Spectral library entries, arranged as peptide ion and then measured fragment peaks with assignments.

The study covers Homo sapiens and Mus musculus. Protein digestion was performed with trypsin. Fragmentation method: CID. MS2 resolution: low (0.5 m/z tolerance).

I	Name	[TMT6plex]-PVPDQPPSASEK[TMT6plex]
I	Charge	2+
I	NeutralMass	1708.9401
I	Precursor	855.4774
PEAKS
376.34	4 "y1"
398.37	26 "a2"
399.16	3
399.82	2
426.22	46 "b2"
427.29	6 "b2 M+1"
473.17	2
506.13	4
540.15	2
592.11	3 "y3"
638.33	100 "b4"
639.39	17 "b4 M+1"
663.33	5 "y4"
664.12	3
699.93	3
712.93	3
738.40	5 "a5"
749.76	3
750.54	2
759.06	2
766.32	30 "b5"
767.78	3
777.04	4
783.05	4
814.29	2
815.22	2
823.40	4
828.10	6
829.22	3
830.00	3
837.37	9
841.74	2
843.04	2
843.67	2
846.27	11
847.13	21
848.02	4
909.64	3
926.64	3
944.45	40 "y7"
945.40	16 "y7 M+1"
946.29	3
995.83	3
1038.61	5
1047.58	3 "b8"
1054.35	12 "y8-H2O"
1055.29	60
1056.45	16
1072.41	43 "y8"
1073.63	9
1079.26	2
1118.53	6 "b9"
1284.36	62 "y10"
1285.35	29 "y10 M+1"
1286.67	3
1334.41	7 "b11"
1480.30	10
1481.50	4
1551.47	4
1552.27	4
1553.30	6
1554.25	5
1555.20	9
1556.55	4
$$$$
P(correct): 99%

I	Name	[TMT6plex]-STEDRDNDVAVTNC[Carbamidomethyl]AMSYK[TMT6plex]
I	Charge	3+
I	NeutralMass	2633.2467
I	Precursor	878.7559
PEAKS
376.18	16 "y1"
467.09	34 "b6^2+"
539.39	28 "y2"
547.05	28 "b3"
573.02	21
581.94	100 "b8^2+"
622.98	11
626.53	59
632.14	11
662.12	30 "b4"
666.56	31 "b10^2+"
667.22	10
716.28	68 "b11^2+"
744.53	11
757.32	64 "y4"
758.45	16 "y4 M+1"
766.85	17 "b12^2+"
768.36	12
788.76	10
814.81	12 "b13-H2O^2+"
823.79	30 "b13^2+"
828.26	33 "y5"
836.87	13
842.48	12
851.79	23 "y13^2+"
858.34	15
860.45	16
861.24	11
863.08	9
873.00	32 "parent-H2O^3+"
889.92	16
893.81	13
903.63	20 "b14^2+"
904.63	14
939.14	39 "b15^2+"
939.87	18
978.24	10
986.97	46 "y15^2+"
987.93	31
988.86	14
991.52	12
1005.37	31 "b16^2+"
1039.36	23 "b17-H2O^2+"
1040.29	18
1044.55	44 "y16^2+"
1045.74	21
1048.65	15 "b17^2+"
1102.21	35 "y7"
1103.16	11 "y7 M+1"
1162.29	14 "b8"
1202.60	13
1203.31	57 "y8"
1204.28	19 "y8 M+1"
1230.11	20
1238.52	17
1239.37	29
1240.12	25
1245.14	12
1333.55	10
1373.43	16 "y10"
1431.45	15 "b11"
1471.80	13
1472.80	30
1701.14	11
$$$$
P(correct): 99%

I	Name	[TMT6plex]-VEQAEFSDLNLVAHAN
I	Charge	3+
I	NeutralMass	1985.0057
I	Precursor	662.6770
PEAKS
209.01	2
324.22	2
341.12	9 "y3"
376.18	2
377.15	3
393.82	3
412.08	16 "y4"
413.13	3 "y4 M+1"
467.19	4
468.02	5
475.25	2
494.20	4
511.08	21 "y5"
512.18	7 "y5 M+1"
514.80	7
567.89	3
568.81	5
571.26	8
592.28	3
595.23	33
599.71	9
600.86	3
619.15	2
620.30	10
624.94	15 "b9^2+"
640.50	3
642.18	6
644.77	5
647.37	2
648.27	2
649.50	9
650.36	2
651.67	14
653.62	3
657.17	3 "b4"
682.31	6
684.68	6
691.21	5
698.67	2
705.43	2
729.88	3
738.14	25 "y7 or b11^2+"
738.97	62
765.43	2
780.08	6
786.26	8 "b5"
787.52	17
788.54	43
790.57	2
806.38	2
823.14	7
823.76	18 "b13^2+"
824.41	9
831.37	3
847.26	7
851.27	2 "y8"
891.71	6
892.46	35 "b14^2+"
927.93	100 "b15^2+"
929.33	4
934.30	2
949.30	2
1135.33	4 "b8"
1136.41	4
$$$$
P(correct): 99%

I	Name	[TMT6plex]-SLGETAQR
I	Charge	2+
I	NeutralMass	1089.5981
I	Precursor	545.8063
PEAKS
175.01	15 "y1"
230.20	18
268.21	5
286.21	5
289.14	7 "a1"
303.18	4 "y2"
317.15	18 "b1"
318.04	6
340.10	7
357.21	4
374.15	5 "y3"
385.62	8
402.12	5 "a2"
430.13	12 "b2"
457.53	6
466.23	4
475.06	64 "y4"
476.07	14 "y4 M+1"
487.21	6 "b3"
488.14	11
499.63	4
506.04	11
509.13	10
513.02	16
514.63	5
516.09	5
523.73	34
524.71	6
527.55	8
530.60	6
531.36	6
536.95	100 "parent-H2O^2+"
541.19	4
568.87	4
588.24	10 "a4"
616.25	76 "b4"
617.31	8 "b4 M+1"
650.59	19
661.23	19 "y6"
672.94	5
683.56	7
698.74	5
699.39	8 "b5-H2O"
717.35	26 "b5"
718.44	7 "b5 M+1"
770.29	10 "b6-H2O"
773.03	5
774.33	34 "y7"
775.69	4
788.23	23 "b6"
788.84	6
789.63	8
806.17	5
861.20	18
862.13	6
888.45	5 "a7"
915.28	5
916.54	44 "b7"
917.76	5
932.50	17
933.32	27
934.43	29
935.43	20
936.54	25
$$$$
P(correct): 99%